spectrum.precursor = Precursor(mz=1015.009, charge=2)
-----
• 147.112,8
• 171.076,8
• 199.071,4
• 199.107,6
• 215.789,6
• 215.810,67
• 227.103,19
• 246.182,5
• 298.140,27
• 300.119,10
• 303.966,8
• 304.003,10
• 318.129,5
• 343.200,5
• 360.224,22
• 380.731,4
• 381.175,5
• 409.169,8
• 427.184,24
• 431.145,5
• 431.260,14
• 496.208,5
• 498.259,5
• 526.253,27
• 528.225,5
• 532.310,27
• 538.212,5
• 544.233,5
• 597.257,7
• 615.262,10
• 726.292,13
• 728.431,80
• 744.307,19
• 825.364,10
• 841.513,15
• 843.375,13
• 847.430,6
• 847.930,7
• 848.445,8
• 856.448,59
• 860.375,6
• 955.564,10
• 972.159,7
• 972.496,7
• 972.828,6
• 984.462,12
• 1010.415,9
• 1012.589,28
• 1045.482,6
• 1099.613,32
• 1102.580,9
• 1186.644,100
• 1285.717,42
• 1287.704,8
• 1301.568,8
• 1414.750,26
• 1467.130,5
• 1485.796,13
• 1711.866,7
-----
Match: TSEPEAEVSSGNLPVTANVK (99%)
Mods: none; Molecular formula: C85H141N23O34; Bond coverage: 15 of 19; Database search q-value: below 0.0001; Source protein: Erbin (ERBIN, E1BKT3); Position in protein: 561-580; Organism: Bos taurus; Measured neutral mass: 2028.003 Da
Ion assignments:
m/z 147.112: y(1)
m/z 171.076: b(2)-H2O
m/z 199.107: internal-EP-CO
m/z 227.103: internal-EP
m/z 246.182: y(2)
m/z 298.140: internal-PEA
m/z 300.119: b(3)-H2O
m/z 318.129: b(3)
m/z 343.200: y(3)-NH3
m/z 360.224: y(3)
m/z 427.184: internal-EPEA
m/z 431.260: y(4)
m/z 526.253: internal-PEAEV
m/z 532.310: y(5)
m/z 544.233: b(5)
m/z 597.257: b(6)-H2O
m/z 615.262: b(6)
m/z 726.292: b(7)-H2O
m/z 728.431: y(7)
m/z 744.307: b(7)
m/z 825.364: b(8)-H2O
m/z 841.513: y(8)
m/z 843.375: b(8)
m/z 847.430: y(17)-H2O++
m/z 847.930: y(17)-NH3++
m/z 856.448: y(17)++
m/z 955.564: y(9)
m/z 1012.589: y(10)
m/z 1099.613: y(11)
m/z 1186.644: y(12)
m/z 1285.717: y(13)
m/z 1301.568: b(13)
m/z 1414.750: y(14)
m/z 1485.796: y(15)
m/z 1711.866: y(17)

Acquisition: The biological material was derived from Bos taurus. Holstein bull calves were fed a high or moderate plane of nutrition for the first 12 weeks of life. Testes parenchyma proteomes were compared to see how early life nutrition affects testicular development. Recorded for this sample: material: testes parenchyma. For digestion, trypsin was used. Fragmentation: HCD; instrument: Q Exactive.